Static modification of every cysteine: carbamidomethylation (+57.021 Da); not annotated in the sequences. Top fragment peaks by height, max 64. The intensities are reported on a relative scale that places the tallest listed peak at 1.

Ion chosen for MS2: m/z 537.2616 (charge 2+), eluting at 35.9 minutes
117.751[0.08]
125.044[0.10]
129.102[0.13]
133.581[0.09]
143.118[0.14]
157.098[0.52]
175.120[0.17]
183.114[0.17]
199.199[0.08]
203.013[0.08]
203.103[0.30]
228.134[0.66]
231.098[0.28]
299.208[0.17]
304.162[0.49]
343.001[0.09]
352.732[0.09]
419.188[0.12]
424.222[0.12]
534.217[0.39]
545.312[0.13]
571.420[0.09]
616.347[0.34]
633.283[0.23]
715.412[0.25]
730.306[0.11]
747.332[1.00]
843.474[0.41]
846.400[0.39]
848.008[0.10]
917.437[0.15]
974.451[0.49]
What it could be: {"VGAVNVDDER": 0.90}
Precursor mass error: -5.8 ppm
Cleavages seen: 9 of 9
Source protein: protein disulfide-isomerase (BV898_17792, A0A9X6RMH1)
Taxon: Hypsibius exemplaris
Observed mass: 1072.509 Da
Identified fragments:
117.751[0.08] [?]
125.044[0.10] [?]
129.102[0.13] [a2]
133.581[0.09] [?]
143.118[0.14] [?]
157.098[0.52] [b2]
175.120[0.17] [y1]
183.114[0.17] [?]
199.199[0.08] [?]
203.013[0.08] [?]
203.103[0.30] [?]
228.134[0.66] [b3]
231.098[0.28] [?]
299.208[0.17] [?]
304.162[0.49] [y2]
343.001[0.09] [?]
352.732[0.09] [?]
419.188[0.12] [y3]
424.222[0.12] [b5-NH3]
534.217[0.39] [y4]
545.312[0.13] [?]
571.420[0.09] [?]
616.347[0.34] [?]
633.283[0.23] [y5]
715.412[0.25] [?]
730.306[0.11] [y6-NH3]
747.332[1.00] [y6]
843.474[0.41] [?]
846.400[0.39] [y7]
848.008[0.10] [?]
917.437[0.15] [y8]
974.451[0.49] [y9]

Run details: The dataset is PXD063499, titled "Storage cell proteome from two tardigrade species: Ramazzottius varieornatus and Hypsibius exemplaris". Species in the dataset: Ramazzottius varieornatus and Hypsibius exemplaris. Sample conditions: material: storage cells; treatment: starved 48 h. The enzyme used for digestion was trypsin. Instrument: Orbitrap Exploris 480 (fragmentation by HCD).